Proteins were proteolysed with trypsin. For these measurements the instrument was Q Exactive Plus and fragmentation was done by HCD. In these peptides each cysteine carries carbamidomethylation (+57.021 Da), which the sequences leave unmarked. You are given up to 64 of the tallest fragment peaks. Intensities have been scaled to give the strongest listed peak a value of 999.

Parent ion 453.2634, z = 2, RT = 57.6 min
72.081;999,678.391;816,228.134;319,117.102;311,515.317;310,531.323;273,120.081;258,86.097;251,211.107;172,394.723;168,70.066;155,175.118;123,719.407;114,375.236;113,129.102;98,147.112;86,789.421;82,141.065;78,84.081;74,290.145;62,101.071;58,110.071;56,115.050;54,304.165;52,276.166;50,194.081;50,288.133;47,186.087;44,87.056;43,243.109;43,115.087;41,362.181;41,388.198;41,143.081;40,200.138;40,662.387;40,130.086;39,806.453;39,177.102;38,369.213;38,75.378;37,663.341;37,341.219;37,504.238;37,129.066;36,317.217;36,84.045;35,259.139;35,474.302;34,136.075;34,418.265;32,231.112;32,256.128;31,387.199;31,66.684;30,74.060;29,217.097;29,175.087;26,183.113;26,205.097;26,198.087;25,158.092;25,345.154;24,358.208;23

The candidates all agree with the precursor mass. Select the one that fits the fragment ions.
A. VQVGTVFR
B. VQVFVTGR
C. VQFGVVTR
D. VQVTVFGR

Candidate C. Count the b and y ions that match: 4 for A, 4 for B, 8 for C and 4 for D.

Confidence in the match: 99%
Matched peaks:
ion	m/z
immonium V	72.081
y6	678.391
b2	228.134
y5	531.323
immonium F	120.081
b2-NH3	211.107
y7-H2O++	394.723
y1	175.118
y3	375.236
y7-NH3	789.421
immonium Q	101.071
FGV internal	304.165
y2	276.166
a2	200.138
y7	806.453
FG-CO internal	177.102
immonium Q-NH3	84.045
y2-NH3	259.139
y4	474.302
immonium T	74.060
FG internal	205.097
y1-NH3	158.092
y3-NH3	358.208
Looks chimeric with: GGAGFPTGLK/2 at m/z 452.75, with b2 115.050, y1 147.112, b3 186.087, b4 243.109, y3 317.217, y4 418.265, y5 515.317, y6 662.387, y7 719.407